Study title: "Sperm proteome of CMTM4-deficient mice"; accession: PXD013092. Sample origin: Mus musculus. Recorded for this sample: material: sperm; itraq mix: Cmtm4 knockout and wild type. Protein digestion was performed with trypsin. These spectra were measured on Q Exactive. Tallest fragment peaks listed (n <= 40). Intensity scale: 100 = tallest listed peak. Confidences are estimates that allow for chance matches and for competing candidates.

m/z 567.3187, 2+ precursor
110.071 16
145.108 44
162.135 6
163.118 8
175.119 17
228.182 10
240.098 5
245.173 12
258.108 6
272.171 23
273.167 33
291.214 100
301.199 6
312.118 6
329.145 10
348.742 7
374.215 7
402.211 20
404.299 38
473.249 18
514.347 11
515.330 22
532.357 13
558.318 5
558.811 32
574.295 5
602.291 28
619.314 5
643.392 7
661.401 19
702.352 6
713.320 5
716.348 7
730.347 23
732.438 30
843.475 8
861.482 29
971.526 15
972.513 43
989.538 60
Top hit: [iTRAQ4plex]-QEAEQLK[iTRAQ4plex]
Assignment confidence: fairly high
Mods: an iTRAQ 4-plex tag on the N-terminus and an iTRAQ 4-plex tag on K7; Monoisotopic mass: 1132.6332 Da; Error: -9.1 ppm; Explained intensity: 70%; Cleavages seen: 6 of 6; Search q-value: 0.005; Measured neutral mass: 1132.623 Da; Order not fixed by the main ion series: none
Ion assignments:
m/z 145.11: intact tag
m/z 240.10: internal EQ-H2O
m/z 245.17: a1
m/z 258.11: internal EQ
m/z 273.17: b1
m/z 291.21: y1
m/z 329.15: internal AEQ
m/z 374.22: a2
m/z 402.21: b2
m/z 404.30: y2
m/z 473.25: b3
m/z 514.35: y3-H2O
m/z 515.33: y3-NH3
m/z 532.36: y3
m/z 558.32: prec-H2O 2+
m/z 558.81: prec-NH3 2+
m/z 574.30: a4
m/z 602.29: b4
m/z 643.39: y4-H2O
m/z 661.40: y4
m/z 702.35: a5
m/z 713.32: b5-NH3
m/z 730.35: b5
m/z 732.44: y5
m/z 843.48: y6-H2O
m/z 861.48: y6